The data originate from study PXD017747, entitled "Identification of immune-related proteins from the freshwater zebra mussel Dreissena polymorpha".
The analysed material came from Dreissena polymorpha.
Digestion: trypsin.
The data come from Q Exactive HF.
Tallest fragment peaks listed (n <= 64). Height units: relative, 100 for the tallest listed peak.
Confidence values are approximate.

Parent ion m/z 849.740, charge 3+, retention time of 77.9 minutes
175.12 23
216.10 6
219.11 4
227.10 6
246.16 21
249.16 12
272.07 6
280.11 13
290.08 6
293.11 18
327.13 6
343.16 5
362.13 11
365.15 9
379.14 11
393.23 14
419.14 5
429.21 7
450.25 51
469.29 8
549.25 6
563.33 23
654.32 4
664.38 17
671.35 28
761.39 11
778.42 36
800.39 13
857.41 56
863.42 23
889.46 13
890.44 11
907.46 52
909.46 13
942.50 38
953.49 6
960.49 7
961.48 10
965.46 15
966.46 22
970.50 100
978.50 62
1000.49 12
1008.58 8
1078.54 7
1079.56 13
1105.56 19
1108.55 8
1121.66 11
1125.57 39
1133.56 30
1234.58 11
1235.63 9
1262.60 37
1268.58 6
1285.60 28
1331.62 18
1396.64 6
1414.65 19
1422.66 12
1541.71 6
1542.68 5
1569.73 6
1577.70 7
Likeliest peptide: RAIQSDEGLYEC(+57.02)FAENTLGFAR
Certainty: 99%
Runners-up: nothing close
Formula: C110H167N31O37S; Calculated mass: 2546.1860 Da; Explained intensity: 76%; Bonds covered: 17 of 21; From protein: Peroxidasin (DPMN_039541, A0A9D4CW58); Residues: 128-149; Precursor neutral mass: 2546.198 Da
What each peak is: 175.12 y1, 216.10 int(QS), 219.11 int(FA), 246.16 y2, 272.07 int(EC(+57.02)-H2O), 290.08 int(EC(+57.02)), 293.11 int(YE), 379.14 int(C(+57.02)FA), 393.23 y3, 429.21 b8^2+, 450.25 y4, 469.29 b4, 563.33 y5, 654.32 b6-NH3, 664.38 y6, 671.35 b6, 761.39 y7-NH3, 778.42 y7, 800.39 b7, 857.41 b8, 889.46 y8-H2O, 890.44 y8-NH3, 907.46 y8, 942.50 a9, 960.49 y9-H2O, 961.48 y9-NH3, 970.50 b9, 978.50 y9, 1105.56 a10, 1108.55 y10-NH3, 1125.57 y10, 1133.56 b10, 1262.60 b11, 1268.58 y11-NH3, 1285.60 y11, 1396.64 y12-H2O, 1414.65 y12, 1577.70 y13